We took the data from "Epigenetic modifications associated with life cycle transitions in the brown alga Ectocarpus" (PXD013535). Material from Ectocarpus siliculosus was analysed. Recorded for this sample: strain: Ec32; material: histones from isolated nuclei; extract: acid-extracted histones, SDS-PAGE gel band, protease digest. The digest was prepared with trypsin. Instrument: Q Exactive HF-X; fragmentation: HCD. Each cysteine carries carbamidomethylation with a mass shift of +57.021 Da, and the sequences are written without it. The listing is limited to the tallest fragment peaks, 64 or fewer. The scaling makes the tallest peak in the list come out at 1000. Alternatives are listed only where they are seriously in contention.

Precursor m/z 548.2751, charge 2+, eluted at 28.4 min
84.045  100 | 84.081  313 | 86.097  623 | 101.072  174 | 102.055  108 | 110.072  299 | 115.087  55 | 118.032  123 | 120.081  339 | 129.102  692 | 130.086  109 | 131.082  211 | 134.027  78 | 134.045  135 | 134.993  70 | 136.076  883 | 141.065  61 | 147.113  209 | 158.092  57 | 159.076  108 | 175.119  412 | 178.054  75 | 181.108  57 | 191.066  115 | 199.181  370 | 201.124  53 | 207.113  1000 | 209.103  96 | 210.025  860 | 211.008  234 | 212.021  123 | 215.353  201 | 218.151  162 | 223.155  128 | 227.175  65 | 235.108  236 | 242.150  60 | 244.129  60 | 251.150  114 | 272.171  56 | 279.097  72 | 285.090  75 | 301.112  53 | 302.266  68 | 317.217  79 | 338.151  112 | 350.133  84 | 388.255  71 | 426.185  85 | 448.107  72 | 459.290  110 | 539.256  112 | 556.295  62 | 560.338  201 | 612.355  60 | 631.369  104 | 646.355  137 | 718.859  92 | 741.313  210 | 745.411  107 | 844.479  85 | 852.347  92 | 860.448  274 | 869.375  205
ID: AYDNATAAVAK at M+1 (confidence 90%); alternatively ILQSDSYNR (confidence 5%)
Different peptides fit this precursor.
Modifications: none; Elemental formula: C47H75N13O17; Measured neutral mass: 1094.536 Da (M+1 peak); Stretches of unproven order: A1-Y2
Peaks accounted for (top candidate):
84.045  100 ? | 84.081  313 imm K-NH3 | 86.097  623 ? | 101.072  174 ? | 102.055  108 ? | 110.072  299 ? | 115.087  55 ? | 118.032  123 ? | 120.081  339 ? | 129.102  692 y1-H2O | 130.086  109 y1-NH3 | 131.082  211 ? | 134.027  78 ? | 134.045  135 ? | 134.993  70 ? | 136.076  883 imm Y | 141.065  61 ? | 147.113  209 y1 | 158.092  57 ? | 159.076  108 ? | 175.119  412 ? | 178.054  75 ? | 181.108  57 ? | 191.066  115 ? | 199.181  370 ? | 201.124  53 y2-NH3 | 207.113  1000 a2 | 209.103  96 ? | 210.025  860 ? | 211.008  234 ? | 212.021  123 ? | 215.353  201 ? | 218.151  162 y2 | 223.155  128 ? | 227.175  65 ? | 235.108  236 b2 | 242.150  60 AAV internal | 244.129  60 ATA internal | 251.150  114 ? | 272.171  56 ? | 279.097  72 ? | 285.090  75 ? | 301.112  53 DNA internal | 302.266  68 ? | 317.217  79 y3 | 338.151  112 ? | 350.133  84 b3 | 388.255  71 y4 | 426.185  85 ? | 448.107  72 ? | 459.290  110 y5 | 539.256  112 precursor-NH3++ | 556.295  62 ? | 560.338  201 y6 | 612.355  60 ? | 631.369  104 y7 | 646.355  137 ? | 718.859  92 ? | 741.313  210 ? | 745.411  107 y8 | 844.479  85 ? | 852.347  92 ? | 860.448  274 y9 | 869.375  205 ?